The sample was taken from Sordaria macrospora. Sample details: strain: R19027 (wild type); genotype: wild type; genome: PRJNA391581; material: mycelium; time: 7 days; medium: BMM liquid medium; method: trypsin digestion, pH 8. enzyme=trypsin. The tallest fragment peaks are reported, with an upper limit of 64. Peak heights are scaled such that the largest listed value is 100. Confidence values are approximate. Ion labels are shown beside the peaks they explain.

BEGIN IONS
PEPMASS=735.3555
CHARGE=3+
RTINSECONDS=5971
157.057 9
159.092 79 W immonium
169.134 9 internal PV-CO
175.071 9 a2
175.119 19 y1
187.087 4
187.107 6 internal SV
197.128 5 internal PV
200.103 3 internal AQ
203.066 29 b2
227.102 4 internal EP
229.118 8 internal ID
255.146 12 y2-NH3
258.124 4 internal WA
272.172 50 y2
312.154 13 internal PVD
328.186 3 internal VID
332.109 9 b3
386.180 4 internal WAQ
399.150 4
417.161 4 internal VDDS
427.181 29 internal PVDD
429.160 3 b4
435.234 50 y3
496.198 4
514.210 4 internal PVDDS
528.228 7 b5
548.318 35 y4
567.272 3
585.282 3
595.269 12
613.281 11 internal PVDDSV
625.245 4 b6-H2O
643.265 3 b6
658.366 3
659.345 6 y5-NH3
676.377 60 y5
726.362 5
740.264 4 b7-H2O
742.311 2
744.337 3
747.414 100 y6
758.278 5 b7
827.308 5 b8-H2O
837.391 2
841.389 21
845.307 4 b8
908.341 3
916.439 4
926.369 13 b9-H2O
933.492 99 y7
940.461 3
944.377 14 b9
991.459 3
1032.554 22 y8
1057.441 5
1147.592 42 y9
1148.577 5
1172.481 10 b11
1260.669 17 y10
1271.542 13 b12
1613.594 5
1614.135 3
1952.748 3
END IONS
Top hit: SDEPVDDSVIDVWAQLYPR - firm, 99%
Modifications: none; Molecular formula: C98H146N24O34; Error: +0.6 ppm; Share of listed intensity explained: 88%; Bonds covered: 17 of 18; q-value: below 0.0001; From protein: E3 ubiquitin-protein ligase listerin (SMACR_04659, A0A8S8ZRZ2); Organism: Sordaria macrospora; Order taken from the database: S1-D2